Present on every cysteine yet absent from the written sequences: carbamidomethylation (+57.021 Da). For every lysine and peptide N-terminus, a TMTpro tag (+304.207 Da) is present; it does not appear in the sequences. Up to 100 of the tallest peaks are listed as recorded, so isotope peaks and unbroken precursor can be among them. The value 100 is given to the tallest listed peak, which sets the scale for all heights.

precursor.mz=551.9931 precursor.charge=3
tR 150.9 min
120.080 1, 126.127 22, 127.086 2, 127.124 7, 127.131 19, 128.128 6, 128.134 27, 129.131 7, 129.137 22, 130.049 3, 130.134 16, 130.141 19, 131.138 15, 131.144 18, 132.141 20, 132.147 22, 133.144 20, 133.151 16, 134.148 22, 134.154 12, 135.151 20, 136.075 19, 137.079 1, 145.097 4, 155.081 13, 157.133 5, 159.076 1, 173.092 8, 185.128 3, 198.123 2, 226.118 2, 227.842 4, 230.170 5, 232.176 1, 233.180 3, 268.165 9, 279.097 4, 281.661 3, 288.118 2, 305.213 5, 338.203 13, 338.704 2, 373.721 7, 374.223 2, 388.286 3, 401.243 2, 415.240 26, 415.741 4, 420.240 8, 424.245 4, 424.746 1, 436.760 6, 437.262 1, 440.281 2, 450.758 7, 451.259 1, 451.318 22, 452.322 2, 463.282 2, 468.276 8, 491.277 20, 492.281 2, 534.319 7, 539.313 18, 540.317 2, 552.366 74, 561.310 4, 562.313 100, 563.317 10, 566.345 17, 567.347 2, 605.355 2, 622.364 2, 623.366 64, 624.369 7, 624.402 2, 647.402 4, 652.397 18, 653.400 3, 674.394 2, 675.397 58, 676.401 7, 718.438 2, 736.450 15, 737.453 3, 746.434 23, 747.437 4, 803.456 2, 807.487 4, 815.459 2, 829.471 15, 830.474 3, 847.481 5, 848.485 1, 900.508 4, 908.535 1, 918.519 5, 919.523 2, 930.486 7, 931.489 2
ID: DAALATALGDK
Posterior probability: 0.99
Mods: only the fixed ones
Formula: C60[13C]14H126N14[15N]4O23
Error: -1.2 ppm
Bond coverage: 10 of 10
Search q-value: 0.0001
Protein match: Lamin-B1 (LMNB1, P20700)
Protein positions: 146-156
Protein's organism: Homo sapiens
Stretches of unproven order: none
Peak annotations:
562.313: b3
623.366: y3
675.397: b4
128.134: reporter ion
746.434: b5
126.127: reporter ion
132.147: reporter ion
129.137: reporter ion
134.148: reporter ion
451.318: y1
133.144: reporter ion
491.277: b2
132.141: reporter ion
135.151: reporter ion
130.141: reporter ion
127.131: reporter ion
131.144: reporter ion
566.345: y2
130.134: reporter ion
133.151: reporter ion
829.471: b6-H2O
131.138: reporter ion
736.450: y4
155.081: AT-H2O internal
134.154: reporter ion
563.317: b3 iso1
173.092: AT internal
420.240: b1
534.319: a3
129.131: reporter ion
127.124: reporter ion
624.369: y3 iso1
676.401: b4 iso1
128.128: reporter ion
305.213: whole tag
847.481: b6
918.519: b7
157.133: AL-CO internal
900.508: b7-H2O
647.402: a4
145.097: AT-CO internal
747.437: b5 iso1
807.487: y5
185.128: AL internal
830.474: b6-H2O iso1
737.453: y4 iso1
463.282: a2
605.355: y3-H2O
567.347: y2 iso1
492.281: b2 iso1
452.322: y1 iso1
718.438: y4-H2O
919.523: b7 iso1
908.535: y6
848.485: b6 iso1

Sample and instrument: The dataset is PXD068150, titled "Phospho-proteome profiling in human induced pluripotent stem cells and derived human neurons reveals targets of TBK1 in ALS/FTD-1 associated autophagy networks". Source species: Homo sapiens. The study identifies TBK1 phosphorylation targets linked to ALS/FTD by comparing isogenic induced pluripotent stem cell lines with different TBK1 genotypes, both as proliferating stem cells and as induced excitatory neurons. Samples were multiplexed with TMTpro 18-plex labels and analysed by phosphoproteomics normalised to protein abundance. Experimental condition: method: TMTpro 18-plex, Orbitrap HCD MS2. The proteins had been digested by trypsin. Fragmentation type: HCD.